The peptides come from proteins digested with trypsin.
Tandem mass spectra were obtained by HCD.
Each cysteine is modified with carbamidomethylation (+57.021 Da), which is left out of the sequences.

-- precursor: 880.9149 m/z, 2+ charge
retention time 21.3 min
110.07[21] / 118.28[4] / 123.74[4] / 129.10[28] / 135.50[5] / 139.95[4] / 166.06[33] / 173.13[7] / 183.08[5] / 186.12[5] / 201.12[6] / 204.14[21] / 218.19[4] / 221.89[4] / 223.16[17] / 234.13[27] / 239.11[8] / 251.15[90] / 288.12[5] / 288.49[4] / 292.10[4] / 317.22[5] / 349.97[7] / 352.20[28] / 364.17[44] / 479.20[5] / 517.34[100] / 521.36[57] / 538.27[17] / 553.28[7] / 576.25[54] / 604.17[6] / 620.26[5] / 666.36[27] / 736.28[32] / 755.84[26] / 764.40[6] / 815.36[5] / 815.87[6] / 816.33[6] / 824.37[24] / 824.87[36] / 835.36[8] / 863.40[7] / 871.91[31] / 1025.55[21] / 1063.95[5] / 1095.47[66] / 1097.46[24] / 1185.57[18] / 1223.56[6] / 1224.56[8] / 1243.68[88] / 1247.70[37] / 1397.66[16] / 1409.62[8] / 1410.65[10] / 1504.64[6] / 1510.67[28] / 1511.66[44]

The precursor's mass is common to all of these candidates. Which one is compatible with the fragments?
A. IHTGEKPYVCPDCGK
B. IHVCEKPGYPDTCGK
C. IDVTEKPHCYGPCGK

Candidate A.

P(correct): 99%
Interpreted peaks:
m/z 110.07: imm. H
m/z 129.10: y1-H2O
m/z 186.12: y2-H2O
m/z 204.14: y2
m/z 223.16: a2
m/z 239.11: internal-HT
m/z 251.15: b2
m/z 288.12: internal-TGE
m/z 352.20: b3
m/z 364.17: y3
m/z 479.20: y4
m/z 538.27: b5
m/z 576.25: y5
m/z 666.36: b6
m/z 736.28: y6
m/z 755.84: y13^2
m/z 815.36: y14-H2O^2
m/z 815.87: y14-H2O^2 13C
m/z 824.37: y14^2
m/z 824.87: y14^2 13C
m/z 871.91: precursor-H2O^2
m/z 1025.55: b9
m/z 1095.47: y9
m/z 1185.57: b10
m/z 1223.56: y10
m/z 1224.56: y10 13C
m/z 1397.66: b12
m/z 1409.62: y12
m/z 1510.67: y13